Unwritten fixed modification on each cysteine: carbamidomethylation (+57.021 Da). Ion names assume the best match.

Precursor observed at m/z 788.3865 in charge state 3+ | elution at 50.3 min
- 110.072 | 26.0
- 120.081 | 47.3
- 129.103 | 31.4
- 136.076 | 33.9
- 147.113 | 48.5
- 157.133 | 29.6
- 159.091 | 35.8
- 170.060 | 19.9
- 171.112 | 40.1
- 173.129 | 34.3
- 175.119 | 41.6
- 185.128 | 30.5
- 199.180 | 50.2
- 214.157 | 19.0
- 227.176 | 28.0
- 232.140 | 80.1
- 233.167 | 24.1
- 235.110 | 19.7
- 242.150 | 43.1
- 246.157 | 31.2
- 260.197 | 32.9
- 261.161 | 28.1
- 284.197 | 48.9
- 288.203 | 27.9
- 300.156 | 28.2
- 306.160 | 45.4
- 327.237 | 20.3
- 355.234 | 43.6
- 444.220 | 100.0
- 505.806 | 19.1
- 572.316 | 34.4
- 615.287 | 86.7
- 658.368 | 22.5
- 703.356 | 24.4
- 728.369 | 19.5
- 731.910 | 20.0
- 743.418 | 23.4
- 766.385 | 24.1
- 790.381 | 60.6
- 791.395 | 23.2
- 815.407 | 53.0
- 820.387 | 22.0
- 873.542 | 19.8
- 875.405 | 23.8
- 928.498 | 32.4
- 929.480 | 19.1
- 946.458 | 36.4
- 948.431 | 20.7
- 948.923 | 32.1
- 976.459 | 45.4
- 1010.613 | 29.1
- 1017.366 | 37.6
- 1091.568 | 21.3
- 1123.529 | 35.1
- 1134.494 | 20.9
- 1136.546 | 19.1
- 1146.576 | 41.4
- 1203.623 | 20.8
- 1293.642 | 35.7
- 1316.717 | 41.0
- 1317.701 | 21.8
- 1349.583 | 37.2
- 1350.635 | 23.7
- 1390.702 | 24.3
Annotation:
120.081 → Imm-F
159.091 → Imm-W
171.112 → b2
175.119 → y1
232.140 → y2
242.150 → int GLA
284.197 → b3
327.237 → a4
355.234 → b4
444.220 → y4
572.316 → y5
703.356 → y6
790.381 → y7
948.431 → y16++
976.459 → y8
1123.529 → y9
Peptide matches: {"LGLALEQNADSQFWSMKPDGR": 0.99}
Chemical formula: C103H159N29O33S
Matched intensity: 33%
Bonds covered: 12 of 20
Protein: Crystallin beta-gamma domain containing 1 (CRYBG1, A0A3Q1MCW7)
Residues: 2055-2075
Organism: Bos taurus
Order taken from the database: L1-G2, E6-Q12, P18-D19

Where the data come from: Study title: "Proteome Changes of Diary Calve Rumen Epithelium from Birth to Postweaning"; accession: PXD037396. Organism(s): Bos taurus. Conditions of this sample: strain: Holstein; material: rumen epithelium. Digestion of the proteins employed trypsin. Precursors were fragmented using HCD; instrument: Q Exactive HF.